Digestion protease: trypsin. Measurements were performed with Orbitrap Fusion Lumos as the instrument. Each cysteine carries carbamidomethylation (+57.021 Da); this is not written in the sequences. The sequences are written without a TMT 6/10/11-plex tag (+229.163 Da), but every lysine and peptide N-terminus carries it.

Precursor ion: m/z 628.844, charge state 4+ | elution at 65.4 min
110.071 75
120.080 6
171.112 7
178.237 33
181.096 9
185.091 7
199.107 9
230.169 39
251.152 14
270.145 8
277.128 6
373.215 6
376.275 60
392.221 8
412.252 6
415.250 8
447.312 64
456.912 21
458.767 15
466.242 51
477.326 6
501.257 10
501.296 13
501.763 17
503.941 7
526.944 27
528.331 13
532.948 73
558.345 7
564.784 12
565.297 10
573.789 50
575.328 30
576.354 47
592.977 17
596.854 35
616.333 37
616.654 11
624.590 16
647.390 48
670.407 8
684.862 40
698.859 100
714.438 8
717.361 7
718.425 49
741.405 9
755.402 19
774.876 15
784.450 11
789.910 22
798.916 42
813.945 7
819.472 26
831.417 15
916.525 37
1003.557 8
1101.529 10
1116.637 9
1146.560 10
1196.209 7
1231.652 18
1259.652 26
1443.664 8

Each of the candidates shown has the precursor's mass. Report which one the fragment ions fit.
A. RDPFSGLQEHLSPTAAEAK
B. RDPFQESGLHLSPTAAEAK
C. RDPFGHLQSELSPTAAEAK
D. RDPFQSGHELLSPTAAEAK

Final answer: B, RDPFQESGLHLSPTAAEAK. b and y ions with a match: 21 for A, 24 for B, 20 for C and 20 for D.

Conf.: 99%
Peak labels: 110.07 is immonium H | 120.08 is immonium F | 171.11 is int GL | 181.10 is int PT-H2O | 185.09 is int SP | 199.11 is int PT | 230.17 is intact tag | 251.15 is b_2 2+ | 270.15 is int PTA | 373.22 is b_4 2+ | 376.28 is y_1 | 447.31 is y_2 | 458.77 is y_7 2+ | 466.24 is b_10 3+ | 501.30 is b_2 | 501.76 is b_6 2+ | 503.94 is b_11 3+ | 532.95 is b_12 3+ | 558.35 is y_3-H2O | 564.78 is b_8-H2O 2+ | 565.30 is b_13 3+ | 573.79 is b_8 2+ | 576.35 is y_3 | 624.59 is prec-NH3 4+ | 647.39 is y_4 | 698.86 is b_10 2+ | 718.43 is y_5 | 755.40 is b_11 2+ | 789.91 is b_12-H2O 2+ | 798.92 is b_12 2+ | 819.47 is y_6 | 916.53 is y_7 | 1003.56 is y_8 | 1116.64 is y_9 | 1146.56 is b_8 | 1231.65 is a_9 | 1259.65 is b_9